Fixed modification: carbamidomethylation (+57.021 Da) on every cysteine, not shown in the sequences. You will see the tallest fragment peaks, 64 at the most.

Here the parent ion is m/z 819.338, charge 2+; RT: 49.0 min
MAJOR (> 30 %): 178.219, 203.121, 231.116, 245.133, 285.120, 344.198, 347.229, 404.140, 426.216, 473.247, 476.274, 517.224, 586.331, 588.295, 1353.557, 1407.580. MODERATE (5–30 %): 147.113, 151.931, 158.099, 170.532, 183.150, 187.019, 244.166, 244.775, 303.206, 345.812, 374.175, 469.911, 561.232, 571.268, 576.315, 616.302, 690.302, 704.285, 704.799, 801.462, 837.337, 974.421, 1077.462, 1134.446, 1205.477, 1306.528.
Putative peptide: MVTTACHEFFEHE, 99%
Formula: C71H100N18O23S2; Theoretical neutral mass: 1636.6650 Da; Matched intensity: 33%; Source protein: Protein S100-B (S100B, P04271); Protein's organism: Homo sapiens; Neutral mass: 1636.661 Da; Order not fixed by the main ion series: M1-V2, C6-H7, E8-F9, F10-E11, H12-E13
Peak identities: 285.120 -> y2, 561.232 -> y4, 837.337 -> y6, 1134.446 -> y8, 1205.477 -> y9, 1306.528 -> y10, 1407.580 -> y11, 704.285 -> y11(2+), 231.116 -> b2, 1077.462 -> b9, 1353.557 -> b11, 203.121 -> a2

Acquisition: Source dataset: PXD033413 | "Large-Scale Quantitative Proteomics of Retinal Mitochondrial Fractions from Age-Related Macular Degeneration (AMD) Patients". The sample analysed here came from Homo sapiens. Sample details: material: retinal pigment epithelium, organelle-enriched fraction; clinical group: no AMD (Minnesota Grading System stage 1). The peptides result from digestion with trypsin. Source instrument: Orbitrap Fusion Lumos.